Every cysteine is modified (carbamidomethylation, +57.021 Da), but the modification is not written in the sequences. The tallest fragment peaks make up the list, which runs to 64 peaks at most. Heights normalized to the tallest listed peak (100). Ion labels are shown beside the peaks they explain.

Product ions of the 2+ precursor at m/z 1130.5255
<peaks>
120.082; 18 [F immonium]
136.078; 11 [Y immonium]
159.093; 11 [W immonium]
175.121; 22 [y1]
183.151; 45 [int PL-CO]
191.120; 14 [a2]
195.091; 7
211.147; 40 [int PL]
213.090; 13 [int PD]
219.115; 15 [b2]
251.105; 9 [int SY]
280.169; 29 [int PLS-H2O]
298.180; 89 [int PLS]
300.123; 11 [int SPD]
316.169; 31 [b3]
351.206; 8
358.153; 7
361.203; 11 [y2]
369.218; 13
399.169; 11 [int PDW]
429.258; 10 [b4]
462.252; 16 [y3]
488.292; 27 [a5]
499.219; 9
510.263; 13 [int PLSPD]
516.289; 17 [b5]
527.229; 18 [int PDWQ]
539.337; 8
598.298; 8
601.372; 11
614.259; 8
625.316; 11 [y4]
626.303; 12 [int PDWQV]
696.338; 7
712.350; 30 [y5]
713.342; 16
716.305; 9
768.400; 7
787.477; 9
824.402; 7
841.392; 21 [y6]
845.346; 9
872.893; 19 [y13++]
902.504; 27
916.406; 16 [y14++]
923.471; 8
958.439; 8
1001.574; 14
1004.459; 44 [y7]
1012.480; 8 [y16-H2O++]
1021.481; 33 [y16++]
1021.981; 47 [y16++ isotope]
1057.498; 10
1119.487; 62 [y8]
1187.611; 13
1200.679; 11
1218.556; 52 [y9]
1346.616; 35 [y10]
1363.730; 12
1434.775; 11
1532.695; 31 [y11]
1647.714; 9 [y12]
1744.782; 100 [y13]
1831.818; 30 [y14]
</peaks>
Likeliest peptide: AFPLSPDWQVDYESYTWR (0.99)
Chemical formula: C107H142N24O31
Protein: Elongation factor 1-gamma (EEF1G, P26641)
Observed mass: 2259.036 Da
Order not fixed by the main ion series: A1-F2

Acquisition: The sample was obtained from Homo sapiens. Tandem mass spectra were obtained by HCD.